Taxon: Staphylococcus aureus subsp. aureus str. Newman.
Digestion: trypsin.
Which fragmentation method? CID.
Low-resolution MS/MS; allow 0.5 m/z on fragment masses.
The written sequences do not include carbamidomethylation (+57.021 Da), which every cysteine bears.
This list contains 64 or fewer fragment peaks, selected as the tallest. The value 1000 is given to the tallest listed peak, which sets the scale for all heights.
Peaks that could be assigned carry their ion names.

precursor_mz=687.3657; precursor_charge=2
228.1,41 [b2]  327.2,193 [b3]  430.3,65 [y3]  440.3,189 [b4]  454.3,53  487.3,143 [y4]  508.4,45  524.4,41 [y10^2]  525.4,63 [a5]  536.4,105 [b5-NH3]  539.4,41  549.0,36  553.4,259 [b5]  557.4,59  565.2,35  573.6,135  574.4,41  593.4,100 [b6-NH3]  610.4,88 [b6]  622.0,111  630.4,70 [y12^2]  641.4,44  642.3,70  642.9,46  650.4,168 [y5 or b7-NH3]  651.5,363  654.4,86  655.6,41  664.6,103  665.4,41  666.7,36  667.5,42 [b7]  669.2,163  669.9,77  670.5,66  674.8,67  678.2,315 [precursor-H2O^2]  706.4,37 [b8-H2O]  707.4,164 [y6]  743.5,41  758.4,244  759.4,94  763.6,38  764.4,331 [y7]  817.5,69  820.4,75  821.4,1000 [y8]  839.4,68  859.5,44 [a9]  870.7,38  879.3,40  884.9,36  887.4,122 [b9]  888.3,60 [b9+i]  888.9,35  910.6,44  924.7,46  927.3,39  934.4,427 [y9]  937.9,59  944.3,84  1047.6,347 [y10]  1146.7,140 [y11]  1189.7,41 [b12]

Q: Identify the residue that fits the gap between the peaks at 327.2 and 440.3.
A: A difference of 113.1 is observed; it matches leucine or isoleucine (L/I), residue mass 113.1.

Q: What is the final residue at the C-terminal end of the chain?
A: It is arginine (R).

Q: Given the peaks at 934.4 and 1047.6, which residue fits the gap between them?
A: The distance between the peaks is 113.2, which fits the residue mass of leucine or isoleucine (L/I), 113.1.

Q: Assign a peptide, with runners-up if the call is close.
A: NLVLLGGGYGNMR(+10.01) (confident)

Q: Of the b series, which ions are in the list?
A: b2, b3, b4, b5, b6, b7, b9 and b12.

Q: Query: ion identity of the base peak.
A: m/z 821.4 = y8; the last 8 residues (GGGYGNMR), charge 1+.